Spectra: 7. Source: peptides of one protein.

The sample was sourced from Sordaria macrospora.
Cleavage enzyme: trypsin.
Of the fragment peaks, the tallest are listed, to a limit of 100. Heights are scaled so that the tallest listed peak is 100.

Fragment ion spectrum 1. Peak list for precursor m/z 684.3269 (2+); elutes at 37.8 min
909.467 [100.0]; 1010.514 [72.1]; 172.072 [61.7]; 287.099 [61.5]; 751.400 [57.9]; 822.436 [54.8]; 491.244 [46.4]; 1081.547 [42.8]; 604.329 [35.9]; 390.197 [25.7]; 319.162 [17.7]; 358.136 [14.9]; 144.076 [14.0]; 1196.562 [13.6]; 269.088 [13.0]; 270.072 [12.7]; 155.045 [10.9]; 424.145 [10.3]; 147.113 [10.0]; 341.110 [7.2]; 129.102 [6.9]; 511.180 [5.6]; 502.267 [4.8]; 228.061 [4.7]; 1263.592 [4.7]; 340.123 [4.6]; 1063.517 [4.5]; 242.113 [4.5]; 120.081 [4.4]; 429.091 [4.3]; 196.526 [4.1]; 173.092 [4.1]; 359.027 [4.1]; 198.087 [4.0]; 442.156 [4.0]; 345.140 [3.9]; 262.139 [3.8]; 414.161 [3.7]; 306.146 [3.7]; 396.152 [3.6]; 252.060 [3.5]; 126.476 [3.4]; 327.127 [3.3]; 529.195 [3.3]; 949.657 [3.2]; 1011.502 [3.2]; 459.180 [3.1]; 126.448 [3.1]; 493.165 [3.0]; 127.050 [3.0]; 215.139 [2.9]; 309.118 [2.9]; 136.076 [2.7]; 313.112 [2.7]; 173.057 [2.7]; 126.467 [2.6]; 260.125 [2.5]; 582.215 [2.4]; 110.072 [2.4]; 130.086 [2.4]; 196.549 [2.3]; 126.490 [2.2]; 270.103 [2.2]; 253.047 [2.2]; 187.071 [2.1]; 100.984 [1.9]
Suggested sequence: NGDATSAFLTAGDK
Match confidence: very high
Alternative assignments: nothing close
Fragment ions:
  147.113 y1
  262.139 y2
  319.162 y3
  390.197 y4
  491.244 y5
  604.329 y6
  751.400 y7
  822.436 y8
  909.467 y9
  1010.514 y10
  1081.547 y11
  172.072 b2
  287.099 b3
  358.136 b4
  459.180 b5
  129.102 y1-H2O
  130.086 y1-NH3
  155.045 b2-NH3
  269.088 b3-H2O
  270.072 b3-NH3
  340.123 b4-H2O
  341.110 b4-NH3
  442.156 b5-NH3
  529.195 b6-NH3
  144.076 a2
  173.057 int. GD
  173.092 int. AT
  187.071 int. DA
  215.139 int. LT
  242.113 int. ATS-H2O
  260.125 int. ATS
  306.146 int. SAF
  345.140 int. GDAT
  120.081 imm F

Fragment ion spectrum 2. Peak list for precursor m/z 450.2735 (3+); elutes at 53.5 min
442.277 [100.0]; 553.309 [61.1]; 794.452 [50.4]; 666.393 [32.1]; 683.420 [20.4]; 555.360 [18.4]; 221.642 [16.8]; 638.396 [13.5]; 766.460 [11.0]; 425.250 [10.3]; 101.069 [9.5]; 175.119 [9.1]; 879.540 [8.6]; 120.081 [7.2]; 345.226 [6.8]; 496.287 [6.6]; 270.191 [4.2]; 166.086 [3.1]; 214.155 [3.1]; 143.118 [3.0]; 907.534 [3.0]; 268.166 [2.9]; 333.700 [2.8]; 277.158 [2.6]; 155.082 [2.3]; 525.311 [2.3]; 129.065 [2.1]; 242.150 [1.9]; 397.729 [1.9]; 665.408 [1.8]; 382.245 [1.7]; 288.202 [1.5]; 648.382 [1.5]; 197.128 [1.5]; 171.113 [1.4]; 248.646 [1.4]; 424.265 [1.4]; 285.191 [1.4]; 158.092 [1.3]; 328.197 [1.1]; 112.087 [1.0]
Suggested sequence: RIPEGLQIPGLR
Match confidence: very high
Alternative assignments: nothing close
Fragment ions:
  175.119 y1
  288.202 y2
  345.226 y3
  442.277 y4
  221.642 y4^2+
  555.360 y5
  683.420 y6
  270.191 b2
  496.287 b4
  248.646 b4^2+
  553.309 b5
  277.158 b5^2+
  666.393 b6
  333.700 b6^2+
  794.452 b7
  397.729 b7^2+
  907.534 b8
  158.092 y1-NH3
  328.197 y3-NH3
  424.265 y4-H2O
  425.250 y4-NH3
  648.382 b6-H2O
  525.311 a5
  638.396 a6
  766.460 a7
  879.540 a8
  143.118 int. GL-CO
  155.082 int. PG
  171.113 int. GL
  214.155 int. LQ-CO
  242.150 int. LQ
  268.166 int. IPG
  112.087 imm R-NH3

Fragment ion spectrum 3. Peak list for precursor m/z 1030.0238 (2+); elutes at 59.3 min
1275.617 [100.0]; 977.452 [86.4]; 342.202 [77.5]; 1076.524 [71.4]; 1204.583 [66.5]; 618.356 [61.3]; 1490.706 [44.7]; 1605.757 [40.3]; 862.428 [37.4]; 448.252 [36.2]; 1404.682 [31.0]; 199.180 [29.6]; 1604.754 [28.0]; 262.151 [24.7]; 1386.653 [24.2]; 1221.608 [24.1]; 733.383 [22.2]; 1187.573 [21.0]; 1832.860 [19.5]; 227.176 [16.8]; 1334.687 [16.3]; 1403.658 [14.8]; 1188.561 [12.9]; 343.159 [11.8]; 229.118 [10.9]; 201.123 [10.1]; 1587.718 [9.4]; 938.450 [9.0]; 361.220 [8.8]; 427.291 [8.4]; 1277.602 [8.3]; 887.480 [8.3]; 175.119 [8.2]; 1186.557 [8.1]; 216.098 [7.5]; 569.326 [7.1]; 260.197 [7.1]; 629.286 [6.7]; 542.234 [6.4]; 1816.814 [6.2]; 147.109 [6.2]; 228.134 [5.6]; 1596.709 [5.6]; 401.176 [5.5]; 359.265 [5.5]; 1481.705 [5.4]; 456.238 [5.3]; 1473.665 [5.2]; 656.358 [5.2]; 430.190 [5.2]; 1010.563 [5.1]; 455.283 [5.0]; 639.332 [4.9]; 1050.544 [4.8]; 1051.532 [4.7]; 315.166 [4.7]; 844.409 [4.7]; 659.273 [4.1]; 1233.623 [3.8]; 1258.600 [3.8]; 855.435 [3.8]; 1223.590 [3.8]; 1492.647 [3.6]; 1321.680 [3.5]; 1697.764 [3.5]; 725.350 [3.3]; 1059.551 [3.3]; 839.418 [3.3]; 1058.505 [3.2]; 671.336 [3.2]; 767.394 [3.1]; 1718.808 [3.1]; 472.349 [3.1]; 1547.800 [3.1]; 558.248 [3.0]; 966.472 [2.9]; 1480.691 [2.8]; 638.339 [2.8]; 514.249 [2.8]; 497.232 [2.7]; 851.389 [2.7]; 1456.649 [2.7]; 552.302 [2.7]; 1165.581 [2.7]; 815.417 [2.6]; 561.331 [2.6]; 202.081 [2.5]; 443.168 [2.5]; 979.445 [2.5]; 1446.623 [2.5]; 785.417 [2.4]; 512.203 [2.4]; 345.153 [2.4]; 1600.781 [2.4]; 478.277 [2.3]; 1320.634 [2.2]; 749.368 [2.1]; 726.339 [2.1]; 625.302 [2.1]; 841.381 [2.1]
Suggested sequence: LIDLNSQAQVDEDGLSVSR
Match confidence: very high
Alternative assignments: nothing close
Fragment ions:
  175.119 y1
  262.151 y2
  361.220 y3
  448.252 y4
  561.331 y5
  618.356 y6
  733.383 y7
  862.428 y8
  977.452 y9
  1076.524 y10
  1204.583 y11
  1275.617 y12
  1490.706 y14
  1604.754 y15
  1832.860 y17
  227.176 b2
  342.202 b3
  455.283 b4
  569.326 b5
  656.358 b6
  844.409 y8-H2O
  1058.505 y10-H2O
  1186.557 y11-H2O
  1258.600 y12-NH3
  1386.653 y13-NH3
  1473.665 y14-NH3
  1587.718 y15-NH3
  552.302 b5-NH3
  639.332 b6-NH3
  767.394 b7-NH3
  1480.691 b14-H2O
  199.180 a2
  427.291 a4
  201.123 int. LS
  202.081 int. NS
  228.134 int. LN
  229.118 int. ID
  315.166 int. LNS
  343.159 int. DLN
  401.176 int. NSQA
  430.190 int. DLNS
  1605.757 y15 isotope
Likely also present: GGTFTDC(+57.02)VGNYNGEDIVIK/2 at m/z 1029.98, with b3 216.098, y2 260.197, y3 359.265, y4 472.349, y8 887.480, y9 1050.544, y11 1221.608

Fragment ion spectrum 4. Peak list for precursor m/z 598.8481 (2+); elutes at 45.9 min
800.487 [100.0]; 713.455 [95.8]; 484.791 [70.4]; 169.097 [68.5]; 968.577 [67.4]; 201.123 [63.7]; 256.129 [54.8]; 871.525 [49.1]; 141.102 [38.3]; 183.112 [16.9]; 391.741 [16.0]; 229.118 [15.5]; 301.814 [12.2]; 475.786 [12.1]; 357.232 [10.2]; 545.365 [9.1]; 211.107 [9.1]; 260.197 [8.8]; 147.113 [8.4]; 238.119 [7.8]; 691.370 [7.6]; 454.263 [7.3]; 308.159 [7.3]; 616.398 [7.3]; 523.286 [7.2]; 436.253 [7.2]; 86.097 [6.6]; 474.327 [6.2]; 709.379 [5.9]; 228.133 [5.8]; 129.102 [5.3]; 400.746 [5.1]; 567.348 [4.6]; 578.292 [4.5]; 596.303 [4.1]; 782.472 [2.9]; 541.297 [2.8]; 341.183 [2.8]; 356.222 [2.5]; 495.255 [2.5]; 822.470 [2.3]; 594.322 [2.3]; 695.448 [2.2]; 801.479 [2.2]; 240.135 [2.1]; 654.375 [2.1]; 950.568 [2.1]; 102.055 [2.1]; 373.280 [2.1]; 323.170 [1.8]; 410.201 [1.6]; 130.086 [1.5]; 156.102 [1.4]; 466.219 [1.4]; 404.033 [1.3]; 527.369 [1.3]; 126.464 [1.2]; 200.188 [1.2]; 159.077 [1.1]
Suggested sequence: EVPASPAATILK
Match confidence: very high
Alternative assignments: nothing close
Fragment ions:
  147.113 y1
  260.197 y2
  373.280 y3
  474.327 y4
  545.365 y5
  616.398 y6
  713.455 y7
  357.232 y7^2+
  800.487 y8
  400.746 y8^2+
  871.525 y9
  968.577 y10
  484.791 y10^2+
  229.118 b2
  129.102 y1-H2O
  130.086 y1-NH3
  695.448 y7-H2O
  782.472 y8-H2O
  391.741 y8-H2O^2+
  950.568 y10-H2O
  475.786 y10-H2O^2+
  211.107 b2-H2O
  308.159 b3-H2O
  102.055 a1
  201.123 a2
  141.102 int. PA-CO
  159.077 int. AS
  169.097 int. PA
  238.119 int. PAS-H2O
  240.135 int. PAA
  256.129 int. PAS
  341.183 int. PAAT
  454.263 int. PAATI
  495.255 int. PASPAA
  567.348 int. PAATIL
  86.097 imm L/I

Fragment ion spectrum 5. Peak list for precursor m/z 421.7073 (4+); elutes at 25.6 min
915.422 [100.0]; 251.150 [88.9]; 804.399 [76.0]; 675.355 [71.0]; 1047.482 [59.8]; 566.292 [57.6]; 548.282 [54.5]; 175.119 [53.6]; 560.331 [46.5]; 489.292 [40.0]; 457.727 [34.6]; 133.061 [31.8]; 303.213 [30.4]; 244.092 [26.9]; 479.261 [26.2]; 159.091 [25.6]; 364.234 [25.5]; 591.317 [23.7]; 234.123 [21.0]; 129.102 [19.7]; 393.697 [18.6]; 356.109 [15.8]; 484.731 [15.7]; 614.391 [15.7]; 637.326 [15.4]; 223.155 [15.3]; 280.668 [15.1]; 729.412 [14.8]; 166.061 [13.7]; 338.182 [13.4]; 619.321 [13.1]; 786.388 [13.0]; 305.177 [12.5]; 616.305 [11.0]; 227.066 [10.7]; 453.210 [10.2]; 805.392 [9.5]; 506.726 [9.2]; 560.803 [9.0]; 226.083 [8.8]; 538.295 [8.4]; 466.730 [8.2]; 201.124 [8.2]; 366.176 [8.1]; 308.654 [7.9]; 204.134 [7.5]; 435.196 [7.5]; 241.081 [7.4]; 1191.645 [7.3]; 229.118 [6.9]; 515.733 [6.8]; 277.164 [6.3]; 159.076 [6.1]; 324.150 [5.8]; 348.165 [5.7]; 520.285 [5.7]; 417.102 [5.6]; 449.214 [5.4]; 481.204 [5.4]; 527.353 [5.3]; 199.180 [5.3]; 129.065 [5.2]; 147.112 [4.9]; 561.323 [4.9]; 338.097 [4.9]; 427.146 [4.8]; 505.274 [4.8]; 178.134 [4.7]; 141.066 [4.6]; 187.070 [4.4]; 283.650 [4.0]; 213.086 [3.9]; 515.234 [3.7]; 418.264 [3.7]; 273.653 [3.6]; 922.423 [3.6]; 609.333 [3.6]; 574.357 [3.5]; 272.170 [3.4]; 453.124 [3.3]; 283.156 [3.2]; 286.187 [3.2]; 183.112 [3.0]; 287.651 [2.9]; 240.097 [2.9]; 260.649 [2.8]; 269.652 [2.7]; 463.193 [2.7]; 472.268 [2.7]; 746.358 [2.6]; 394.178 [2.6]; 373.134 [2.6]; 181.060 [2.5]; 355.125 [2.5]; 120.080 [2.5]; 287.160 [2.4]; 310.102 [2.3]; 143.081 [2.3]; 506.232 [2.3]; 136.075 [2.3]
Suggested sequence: LHLDSADQEDAWKR
Match confidence: very high
Alternative assignments: nothing close
Fragment ions:
  175.119 y1
  303.213 y2
  489.292 y3
  560.331 y4
  280.668 y4^2+
  675.355 y5
  338.182 y5^2+
  804.399 y6
  466.730 y7^2+
  1047.482 y8
  251.150 b2
  364.234 b3
  479.261 b4
  566.292 b5
  283.650 b5^2+
  637.326 b6
  286.187 y2-NH3
  472.268 y3-NH3
  786.388 y6-H2O
  393.697 y6-H2O^2+
  915.422 y7-NH3
  457.727 y7-H2O^2+
  515.234 y8-H2O^2+
  515.733 y8-NH3^2+
  548.282 b5-H2O
  619.321 b6-H2O
  223.155 a2
  538.295 a5
  609.333 a6
  141.066 int. SA-H2O
  159.076 int. SA
  187.070 int. AD
  201.124 int. LD-CO
  229.118 int. LD
  244.092 int. DQ
  355.125 int. DQE-H2O
  366.176 int. HLD
  373.134 int. DQE
  453.210 int. HLDS
  159.091 imm W
Likely also present: AANRFEGVLTGK/3 at m/z 421.57, with b2 143.081, y1 147.112, y2 204.134, y4 418.264, y6 574.357, b7 746.358, y11 1191.645

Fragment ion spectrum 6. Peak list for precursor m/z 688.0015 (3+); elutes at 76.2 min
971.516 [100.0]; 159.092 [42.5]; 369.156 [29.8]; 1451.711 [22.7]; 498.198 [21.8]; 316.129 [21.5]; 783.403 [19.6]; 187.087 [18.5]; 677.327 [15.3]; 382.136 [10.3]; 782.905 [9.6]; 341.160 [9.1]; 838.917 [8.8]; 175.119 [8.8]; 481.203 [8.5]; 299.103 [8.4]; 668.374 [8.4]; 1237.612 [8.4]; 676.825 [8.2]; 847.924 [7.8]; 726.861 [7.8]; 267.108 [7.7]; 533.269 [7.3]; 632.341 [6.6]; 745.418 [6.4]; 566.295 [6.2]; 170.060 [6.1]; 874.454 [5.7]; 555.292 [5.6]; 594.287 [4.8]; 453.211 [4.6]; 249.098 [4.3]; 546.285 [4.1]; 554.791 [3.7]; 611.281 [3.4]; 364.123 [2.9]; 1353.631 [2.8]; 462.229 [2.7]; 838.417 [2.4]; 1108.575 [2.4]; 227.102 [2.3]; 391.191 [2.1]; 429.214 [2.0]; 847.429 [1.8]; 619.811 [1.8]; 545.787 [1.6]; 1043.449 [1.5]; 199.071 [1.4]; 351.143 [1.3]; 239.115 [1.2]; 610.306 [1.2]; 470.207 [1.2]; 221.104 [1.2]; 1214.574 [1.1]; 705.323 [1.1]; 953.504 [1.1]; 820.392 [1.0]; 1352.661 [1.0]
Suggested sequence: (-17.03)-QAWELVDEHPEIVAATDR
Match confidence: very high
Alternative assignments: nothing close
Fragment ions:
  175.119 y1
  391.191 y3
  462.229 y4
  533.269 y5
  632.341 y6
  745.418 y7
  874.454 y8
  971.516 y9
  1108.575 y10
  554.791 y10^2+
  1237.612 y11
  1352.661 y12
  676.825 y12^2+
  1451.711 y13
  782.905 y14^2+
  847.429 y15^2+
  369.156 b3
  498.198 b4
  611.281 b5
  429.214 y8-NH3^2+
  953.504 y9-H2O
  545.787 y10-H2O^2+
  546.285 y10-NH3^2+
  610.306 y11-H2O^2+
  838.417 y15-H2O^2+
  838.917 y15-NH3^2+
  351.143 b3-H2O
  341.160 a3
  470.207 a4
  227.102 int. PE
  239.115 int. EH-CO
  249.098 int. EH-H2O
  267.108 int. EH
  316.129 int. WE
  364.123 int. DEH-H2O
  382.136 int. DEH
  481.203 int. VDEH
  159.092 imm W

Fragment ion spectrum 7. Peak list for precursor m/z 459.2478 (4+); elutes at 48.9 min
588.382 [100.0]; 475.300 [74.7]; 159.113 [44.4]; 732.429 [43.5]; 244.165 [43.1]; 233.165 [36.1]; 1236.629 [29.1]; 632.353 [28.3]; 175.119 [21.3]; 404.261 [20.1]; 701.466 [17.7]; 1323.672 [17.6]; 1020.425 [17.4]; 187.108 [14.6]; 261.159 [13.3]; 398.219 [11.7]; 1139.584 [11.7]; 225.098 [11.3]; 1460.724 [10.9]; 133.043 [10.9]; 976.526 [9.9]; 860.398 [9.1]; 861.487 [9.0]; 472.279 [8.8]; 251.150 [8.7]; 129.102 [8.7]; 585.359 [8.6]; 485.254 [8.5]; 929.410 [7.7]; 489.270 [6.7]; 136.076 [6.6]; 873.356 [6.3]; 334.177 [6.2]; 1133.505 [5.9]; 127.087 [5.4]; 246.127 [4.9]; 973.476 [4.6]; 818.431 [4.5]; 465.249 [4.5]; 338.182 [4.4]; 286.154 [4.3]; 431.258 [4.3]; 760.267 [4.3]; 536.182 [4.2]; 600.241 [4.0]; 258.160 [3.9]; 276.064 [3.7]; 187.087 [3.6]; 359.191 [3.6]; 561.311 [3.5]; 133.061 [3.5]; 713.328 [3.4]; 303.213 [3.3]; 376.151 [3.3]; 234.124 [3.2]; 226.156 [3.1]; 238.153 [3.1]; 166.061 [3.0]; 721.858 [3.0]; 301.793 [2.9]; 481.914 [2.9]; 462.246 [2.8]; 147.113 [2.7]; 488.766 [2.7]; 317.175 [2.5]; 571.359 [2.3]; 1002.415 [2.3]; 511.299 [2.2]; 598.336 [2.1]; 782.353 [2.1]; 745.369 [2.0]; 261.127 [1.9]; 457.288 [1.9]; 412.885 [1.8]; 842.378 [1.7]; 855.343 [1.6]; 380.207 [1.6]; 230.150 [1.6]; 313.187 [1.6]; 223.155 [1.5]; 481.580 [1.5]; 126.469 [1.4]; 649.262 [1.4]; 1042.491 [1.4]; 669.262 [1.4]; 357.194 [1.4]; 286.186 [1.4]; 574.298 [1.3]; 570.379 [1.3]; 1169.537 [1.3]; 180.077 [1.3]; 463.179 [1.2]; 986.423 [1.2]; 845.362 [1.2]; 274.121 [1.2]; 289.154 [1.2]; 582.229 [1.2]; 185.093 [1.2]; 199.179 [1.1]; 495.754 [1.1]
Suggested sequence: IFIHSPYDC(+57.02)ILATKR
Match confidence: very high
Alternative assignments: nothing close
Fragment ions:
  175.119 y1
  303.213 y2
  404.261 y3
  475.300 y4
  238.153 y4^2+
  588.382 y5
  701.466 y6
  861.487 y7
  431.258 y7^2+
  976.526 y8
  488.766 y8^2+
  1139.584 y9
  1236.629 y10
  412.885 y10^3+
  1323.672 y11
  1460.724 y12
  574.298 y14^3+
  261.159 b2
  511.299 b4
  598.336 b5
  973.476 b8
  1133.505 b9
  286.186 y2-NH3
  457.288 y4-H2O
  570.379 y5-H2O
  571.359 y5-NH3
  721.858 y12-H2O^2+
  233.165 a2
  185.093 int. SP
  223.155 int. IH-CO
  225.098 int. HS
  230.150 int. TK
  246.127 int. C(+57.02)I-CO
  251.150 int. IH
  274.121 int. C(+57.02)I
  276.064 int. DC(+57.02)
  338.182 int. IHS
  376.151 int. PYD
  398.219 int. FIH
  463.179 int. SPYD
  485.254 int. FIHS
  536.182 int. PYDC(+57.02)
  649.262 int. PYDC(+57.02)I
  133.043 imm C(cam)
  136.076 imm Y
Likely also present: SVFIIDPK/2 at m/z 459.77, with y1 147.113, b2 187.108, y2 244.165, b3 334.177, y3 359.191, y4 472.279, y5 585.359, y6 732.429

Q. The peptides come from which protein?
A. Vps41 beta-propeller domain-containing protein (SMACR_07507, A0A8S8ZB61).

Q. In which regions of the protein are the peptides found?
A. NGDATSAFLTAGDK (114-127), LHLDSADQEDAWKR (355-368), EVPASPAATILK (410-421), LIDLNSQAQVDEDGLSVSR (542-560), IFIHSPYDCILATKR (666-680), QAWELVDEHPEIVAATDR (697-714), RIPEGLQIPGLR (1142-1153).

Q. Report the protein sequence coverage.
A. Together they cover 104 out of 1354 residues (8%).